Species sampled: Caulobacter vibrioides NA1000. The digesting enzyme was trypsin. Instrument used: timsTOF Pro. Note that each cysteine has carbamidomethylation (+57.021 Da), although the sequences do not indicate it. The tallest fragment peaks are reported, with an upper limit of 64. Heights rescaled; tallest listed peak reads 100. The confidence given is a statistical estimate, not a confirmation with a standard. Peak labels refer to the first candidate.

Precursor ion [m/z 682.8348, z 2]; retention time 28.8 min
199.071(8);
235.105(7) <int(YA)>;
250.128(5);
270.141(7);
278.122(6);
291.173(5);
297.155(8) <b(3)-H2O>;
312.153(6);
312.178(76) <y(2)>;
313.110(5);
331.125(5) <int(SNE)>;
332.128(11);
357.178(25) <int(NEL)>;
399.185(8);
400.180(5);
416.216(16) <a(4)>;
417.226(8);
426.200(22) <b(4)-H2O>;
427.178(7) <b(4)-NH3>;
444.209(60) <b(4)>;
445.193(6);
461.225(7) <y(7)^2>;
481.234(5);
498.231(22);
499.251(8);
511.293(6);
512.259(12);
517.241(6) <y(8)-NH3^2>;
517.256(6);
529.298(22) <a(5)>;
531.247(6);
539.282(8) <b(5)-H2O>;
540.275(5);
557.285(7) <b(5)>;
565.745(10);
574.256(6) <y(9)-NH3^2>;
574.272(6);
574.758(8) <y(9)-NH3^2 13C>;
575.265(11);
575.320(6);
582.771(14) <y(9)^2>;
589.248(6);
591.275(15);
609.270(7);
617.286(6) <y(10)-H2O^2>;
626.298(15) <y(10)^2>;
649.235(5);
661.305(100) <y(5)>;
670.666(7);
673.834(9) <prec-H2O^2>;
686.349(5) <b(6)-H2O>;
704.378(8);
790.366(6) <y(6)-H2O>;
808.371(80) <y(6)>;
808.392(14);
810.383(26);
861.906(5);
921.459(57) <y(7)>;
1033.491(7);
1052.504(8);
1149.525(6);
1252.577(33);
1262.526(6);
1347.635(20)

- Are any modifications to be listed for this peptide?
  No modifications to list.

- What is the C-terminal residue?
  Arginine (R).

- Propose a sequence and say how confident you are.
  ISNELFYADHR
Match probability: 0.99
Other contenders: none close

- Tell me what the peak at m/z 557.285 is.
  m/z 557.285: b(5), the first 5 residues (ISNEL), charge 1+.

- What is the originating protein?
  DUF4198 domain-containing protein (CCNA_03157, A0A0H3CE32), residues 54 to 64.

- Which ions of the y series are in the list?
  y2, y5, y6, y7, y9 and y10.